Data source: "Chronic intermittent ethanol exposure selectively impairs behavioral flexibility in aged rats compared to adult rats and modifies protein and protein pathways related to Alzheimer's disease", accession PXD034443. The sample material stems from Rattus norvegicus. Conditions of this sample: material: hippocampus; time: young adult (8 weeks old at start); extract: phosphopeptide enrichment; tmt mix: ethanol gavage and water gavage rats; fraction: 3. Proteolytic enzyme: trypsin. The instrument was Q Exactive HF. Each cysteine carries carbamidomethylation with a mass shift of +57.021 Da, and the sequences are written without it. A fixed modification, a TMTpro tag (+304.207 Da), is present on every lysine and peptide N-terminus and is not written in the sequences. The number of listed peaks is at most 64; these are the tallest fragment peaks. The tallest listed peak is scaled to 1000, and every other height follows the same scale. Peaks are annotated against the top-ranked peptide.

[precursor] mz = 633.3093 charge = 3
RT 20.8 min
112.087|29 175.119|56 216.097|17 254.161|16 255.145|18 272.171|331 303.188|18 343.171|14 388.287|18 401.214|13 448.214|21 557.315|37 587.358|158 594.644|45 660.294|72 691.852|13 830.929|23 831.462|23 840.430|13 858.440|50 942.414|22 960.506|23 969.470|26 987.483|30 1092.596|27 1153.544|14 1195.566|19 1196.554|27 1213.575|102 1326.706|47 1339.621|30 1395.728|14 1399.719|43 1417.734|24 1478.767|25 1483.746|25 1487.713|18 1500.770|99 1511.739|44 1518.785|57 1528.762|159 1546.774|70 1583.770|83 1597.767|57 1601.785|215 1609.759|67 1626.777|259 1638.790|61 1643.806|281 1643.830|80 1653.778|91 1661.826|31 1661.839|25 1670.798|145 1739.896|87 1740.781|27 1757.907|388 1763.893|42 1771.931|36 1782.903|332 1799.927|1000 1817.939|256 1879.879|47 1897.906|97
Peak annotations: 175.119 y_1, 272.171 y_2, 401.214 y_3, 557.315 y_4, 858.440 y_7, 987.483 y_8, 1213.575 y_10, 343.171 b_3++, 254.161 y_2-H2O, 255.145 y_2-NH3, 840.430 y_7-H2O, 969.470 y_8-H2O, 1195.566 y_10-H2O, 1196.554 y_10-NH3, 1339.621 y_12-H3PO4, 587.358 b_3-H3PO4, 1399.719 b_10-H3PO4, 1528.762 b_11-H3PO4, 1897.906 parent, 112.087 R-NH3 immonium
Candidates, best first:
1) RGS[Phospho]PEEATEREPR | very likely
Mods: phosphorylation on S3
Formula: C68[13C]7H126N23[15N]2O30P
Calculated monoisotopic mass: 1896.9016 Da
Explained intensity: 23%
Bonds covered: 7 of 12
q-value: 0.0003